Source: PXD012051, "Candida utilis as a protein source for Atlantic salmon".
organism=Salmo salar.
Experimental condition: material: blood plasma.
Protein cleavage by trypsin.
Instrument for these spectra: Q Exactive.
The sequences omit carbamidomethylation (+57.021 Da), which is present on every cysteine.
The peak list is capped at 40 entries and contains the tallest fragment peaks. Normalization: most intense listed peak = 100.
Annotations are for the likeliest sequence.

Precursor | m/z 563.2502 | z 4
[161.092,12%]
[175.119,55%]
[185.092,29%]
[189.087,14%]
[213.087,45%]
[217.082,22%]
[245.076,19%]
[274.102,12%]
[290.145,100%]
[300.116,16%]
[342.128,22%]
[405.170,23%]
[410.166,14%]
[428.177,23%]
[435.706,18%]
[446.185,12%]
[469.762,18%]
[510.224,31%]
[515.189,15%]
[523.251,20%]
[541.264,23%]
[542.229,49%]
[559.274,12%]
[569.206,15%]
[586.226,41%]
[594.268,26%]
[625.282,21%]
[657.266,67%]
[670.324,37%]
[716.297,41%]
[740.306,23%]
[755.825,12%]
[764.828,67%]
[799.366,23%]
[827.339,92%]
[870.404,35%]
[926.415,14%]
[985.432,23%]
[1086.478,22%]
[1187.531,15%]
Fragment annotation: 175.12 [y1 +R], 290.15 [y2 +D], 405.17 [y3 +D], 542.23 [y4 +H], 670.32 [y5 +K], 799.37 [y6 +E], 870.40 [y7 +A], 435.71 [y7²⁺], 985.43 [y8 +D], 1086.48 [y9 +T], 1187.53 [y10 +T], 594.27 [y10²⁺], 716.30 [y12²⁺ +DE], 764.83 [y13²⁺ +P], 510.22 [y13³⁺], 189.09 [b2 +TS], 446.19 [b5 +EGA], 559.27 [b6 +L], 755.83 [y13-H2O²⁺], 300.12 [b3-H2O], 428.18 [b5-H2O], 541.26 [b6-H2O], 161.09 [a2], 185.09 [int(PD-CO)], 213.09 [int(PD)], 217.08 [int(SE)], 245.08 [int(DE)], 274.10 [int(SEG)], 342.13 [int(PDE)]
Top candidate: TSEGALYPDETTDAEKHDDR, 99%
Modifications: none
Chemical formula: C92H140N26O40
Theoretical neutral mass: 2248.9720 Da
Precursor error: -0.1 ppm
Explained intensity: 71%
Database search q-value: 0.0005